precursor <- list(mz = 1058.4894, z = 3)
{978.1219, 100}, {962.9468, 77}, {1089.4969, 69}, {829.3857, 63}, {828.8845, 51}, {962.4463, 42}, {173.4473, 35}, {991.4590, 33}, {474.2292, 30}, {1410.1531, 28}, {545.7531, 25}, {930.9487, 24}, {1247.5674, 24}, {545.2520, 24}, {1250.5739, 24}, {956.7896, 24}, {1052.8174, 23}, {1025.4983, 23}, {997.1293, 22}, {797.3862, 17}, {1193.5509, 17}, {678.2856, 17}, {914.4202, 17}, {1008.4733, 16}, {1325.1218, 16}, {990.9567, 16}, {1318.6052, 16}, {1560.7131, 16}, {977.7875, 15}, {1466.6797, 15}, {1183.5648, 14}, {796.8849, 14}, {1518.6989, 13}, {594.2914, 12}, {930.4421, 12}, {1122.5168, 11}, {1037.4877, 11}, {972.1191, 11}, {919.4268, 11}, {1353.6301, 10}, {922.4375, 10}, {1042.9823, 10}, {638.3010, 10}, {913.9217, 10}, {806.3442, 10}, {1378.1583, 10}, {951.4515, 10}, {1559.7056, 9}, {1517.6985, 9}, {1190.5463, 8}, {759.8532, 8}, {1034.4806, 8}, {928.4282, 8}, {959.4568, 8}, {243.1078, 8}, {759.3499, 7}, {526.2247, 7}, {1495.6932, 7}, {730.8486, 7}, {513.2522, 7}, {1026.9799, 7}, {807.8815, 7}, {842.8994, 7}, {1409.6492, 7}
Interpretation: GGAGP[+15.9949]P[+15.9949]GPEGGKGAAGPP[+15.9949]GPP[+15.9949]GAAGTP[+15.9949]GLQGM[+15.9949]P[+15.9949]GER (moderate, 70%)
Peaks accounted for: y4 at 474.2292; y6 at 678.2856; y7 at 806.3442; y8 at 919.4268; y10 at 1089.4969; y10^2+ at 545.2520; y11 at 1190.5463; y12 at 1247.5674; y13 at 1318.6052; y16 at 1559.7056; y17^2+ at 828.8845; y19^2+ at 913.9217; y20^2+ at 962.4463; y21^2+ at 990.9567; y31^2+ at 1409.6492; b4 at 243.1078; b7 at 526.2247; b14 at 1122.5168; b15 at 1193.5509; b16 at 1250.5739; b19 at 1517.6985; b19^2+ at 759.3499; b20^2+ at 807.8815; b23^2+ at 928.4282; b26^2+ at 1042.9823; y10-CH4SO at 1025.4983; y10-CH4SO^2+ at 513.2522; y12-CH4SO at 1183.5648; y17-CH4SO^2+ at 796.8849; y20-CH4SO^2+ at 930.4421; precursor-NH3^3+ at 1052.8174; y10^2+ isotope at 545.7531; b19^2+ isotope at 759.8532; y17-CH4SO^2+ isotope at 797.3862; y17^2+ isotope at 829.3857; y19^2+ isotope at 914.4202; y20-CH4SO^2+ isotope at 930.9487; y20^2+ isotope at 962.9468; y21^2+ isotope at 991.4590; b19 isotope at 1518.6989; y16 isotope at 1560.7131

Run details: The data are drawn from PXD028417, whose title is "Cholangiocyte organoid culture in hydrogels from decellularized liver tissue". The sample was obtained from Homo sapiens. Human intrahepatic cholangiocyte organoids were grown in hydrogels made from decellularized human liver extracellular matrix or in mouse tumor-derived basement membrane extract. Cells were labelled with heavy SILAC amino acids so that cell-produced proteins could be separated from hydrogel-derived ECM, and cell-free hydrogels served as negative controls. Recorded for this sample: run type: medium control; material: liver extracellular matrix hydrogel without cells; medium: human liver extracellular matrix hydrogel. Proteins were digested with trypsin. The peptide ions were fragmented by HCD; the mass spectrometer was Orbitrap Fusion.